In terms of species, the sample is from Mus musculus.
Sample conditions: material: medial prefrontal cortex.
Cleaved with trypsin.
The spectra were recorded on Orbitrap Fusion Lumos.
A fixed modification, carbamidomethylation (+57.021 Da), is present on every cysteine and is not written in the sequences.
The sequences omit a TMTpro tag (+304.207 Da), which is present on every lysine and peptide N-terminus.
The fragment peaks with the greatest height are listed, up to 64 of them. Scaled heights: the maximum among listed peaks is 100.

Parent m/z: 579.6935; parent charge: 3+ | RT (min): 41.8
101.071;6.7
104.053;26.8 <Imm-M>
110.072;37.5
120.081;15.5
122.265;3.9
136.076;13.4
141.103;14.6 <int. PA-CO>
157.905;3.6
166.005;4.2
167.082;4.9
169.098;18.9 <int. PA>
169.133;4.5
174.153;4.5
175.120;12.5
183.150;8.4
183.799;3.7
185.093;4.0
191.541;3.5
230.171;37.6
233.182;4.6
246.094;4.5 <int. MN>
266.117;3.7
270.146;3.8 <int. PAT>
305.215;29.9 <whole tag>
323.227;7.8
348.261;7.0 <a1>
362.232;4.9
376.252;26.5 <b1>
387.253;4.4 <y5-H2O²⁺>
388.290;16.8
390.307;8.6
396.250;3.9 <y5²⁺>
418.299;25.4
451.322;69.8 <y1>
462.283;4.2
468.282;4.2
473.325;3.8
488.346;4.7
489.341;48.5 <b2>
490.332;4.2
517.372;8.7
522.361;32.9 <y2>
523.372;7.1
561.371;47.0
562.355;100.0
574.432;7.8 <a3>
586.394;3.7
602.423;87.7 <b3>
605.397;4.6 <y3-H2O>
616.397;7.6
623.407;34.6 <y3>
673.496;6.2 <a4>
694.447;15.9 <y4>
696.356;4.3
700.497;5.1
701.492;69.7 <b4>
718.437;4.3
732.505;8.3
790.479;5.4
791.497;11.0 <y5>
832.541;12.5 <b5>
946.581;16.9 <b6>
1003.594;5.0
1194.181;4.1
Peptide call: AILVMNPATAK (99%)
Elemental formula: C66[13C]14H139N15[15N]4O20S | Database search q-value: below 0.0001 | Organism: Mus musculus | Order not fixed by the main ion series: none